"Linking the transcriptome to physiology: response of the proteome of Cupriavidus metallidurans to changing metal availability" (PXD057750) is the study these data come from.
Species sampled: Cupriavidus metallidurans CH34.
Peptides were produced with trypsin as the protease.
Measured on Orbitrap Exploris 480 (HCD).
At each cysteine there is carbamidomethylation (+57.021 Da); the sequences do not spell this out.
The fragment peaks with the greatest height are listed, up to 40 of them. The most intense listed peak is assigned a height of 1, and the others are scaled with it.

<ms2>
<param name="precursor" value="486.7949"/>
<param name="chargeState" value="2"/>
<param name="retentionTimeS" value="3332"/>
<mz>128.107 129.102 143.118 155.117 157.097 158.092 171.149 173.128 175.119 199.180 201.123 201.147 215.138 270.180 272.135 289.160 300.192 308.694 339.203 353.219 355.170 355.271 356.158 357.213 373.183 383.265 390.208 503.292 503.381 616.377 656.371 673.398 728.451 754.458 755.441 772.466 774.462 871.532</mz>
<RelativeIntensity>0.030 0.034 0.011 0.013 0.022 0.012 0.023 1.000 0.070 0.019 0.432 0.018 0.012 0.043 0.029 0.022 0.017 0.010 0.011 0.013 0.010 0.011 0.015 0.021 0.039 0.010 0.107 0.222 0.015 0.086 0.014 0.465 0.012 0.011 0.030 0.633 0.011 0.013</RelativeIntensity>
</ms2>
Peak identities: 129.102 = int VG-CO; 157.097 = int VG; 158.092 = y1-NH3; 173.128 = a2; 175.119 = y1; 201.123 = b2; 215.138 = int IT; 270.180 = int VGI; 272.135 = y2-NH3; 289.160 = y2; 300.192 = b3; 308.694 = y5^2; 339.203 = b4-H2O; 357.213 = b4; 373.183 = y3-NH3; 383.265 = int VGII; 390.208 = y3; 503.292 = y4; 616.377 = y5; 656.371 = y6-NH3; 673.398 = y6; 754.458 = y7-H2O; 755.441 = y7-NH3; 772.466 = y7; 871.532 = y8
Putative peptide: TVVGIITNR (0.99)
Modifications: none
Monoisotopic mass: 971.5764 Da
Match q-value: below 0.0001
Source protein: Inosine-5'-monophosphate dehydrogenase (guaB, Q1LND2)
Precursor neutral mass: 971.575 Da
Residues the ladder does not order: none